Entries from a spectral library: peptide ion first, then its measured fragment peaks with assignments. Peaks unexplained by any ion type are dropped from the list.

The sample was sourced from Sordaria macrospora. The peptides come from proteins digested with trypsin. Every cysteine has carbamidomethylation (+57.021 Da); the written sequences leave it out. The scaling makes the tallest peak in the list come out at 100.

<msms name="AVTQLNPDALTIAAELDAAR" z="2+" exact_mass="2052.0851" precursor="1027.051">
<masses>143.118 171.113 175.119 212.104 230.113 254.150 272.159 317.193 343.196 356.195 382.208 400.219 432.223 440.213 457.241 495.292 496.278 513.304 528.281 545.306 610.319 627.350 674.345 745.384 816.422 882.465 929.502 1030.551 1143.633 1214.670 1408.739 1426.756 1522.774 1523.767 1540.794 1653.879</masses>
<heights>3 6 2 2 13 2 2 7 4 2 5 5 1 1 3 2 2 6 1 3 2 4 3 5 13 1 6 16 10 13 2 100 2 3 36 11</heights>
<assignment>"a2" "b2" "y1" "int. NP" "int. TQ" "b3-18" "b3" "y3" "int. TQL" "int. QLN" "b4-18" "b4" "y4" "int. LNPD" "int. TQLN" "b5-18" "b5-17" "b5" "y5-17" "y5" "b6-17" "b6" "y6" "y7" "y8" "y17-18^2" "y9" "y10" "y11" "y12" "y14-18" "y14" "y15-18" "y15-17" "y15" "y16"</assignment>
</msms>
Estimated probability: 99%

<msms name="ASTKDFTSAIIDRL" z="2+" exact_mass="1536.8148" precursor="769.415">
<masses>120.081 131.081 159.076 185.129 212.139 230.150 242.113 244.129 288.202 317.181 327.166 345.175 370.210 403.230 485.235 492.246 503.244 516.311 622.317 629.399 630.842 639.858 650.312 681.371 690.378 700.435 703.859 724.893 733.352 733.896 751.365 760.407 787.467 870.493 888.513 909.420 1004.499 1035.580 1150.611 1278.706</masses>
<heights>3 1 2 2 14 20 8 2 22 2 2 4 1 7 9 1 17 13 2 11 1 10 9 2 9 10 2 1 1 2 4 8 31 1 45 2 2 58 100 13</heights>
<assignment>"imm F" "a2" "b2" "int. AI" "int. TK-18" "int. TK" "b3-18" "int. KD" "y2" "int. STK" "int. TKD-18" "int. TKD" "b4-18" "y3" "b5-18" "int. TKDF" "b5" "y4" "a6" "y5" "y11-18^2" "y11^2" "b6" "y12-18^2" "y12^2" "y6" "b13^2" "y13-18^2" "b7-18" "y13^2" "b7" "precursor-18^2" "y7" "y8-18" "y8" "b9" "b10-18" "y9" "y10" "y11"</assignment>
</msms>
Estimated probability: 99%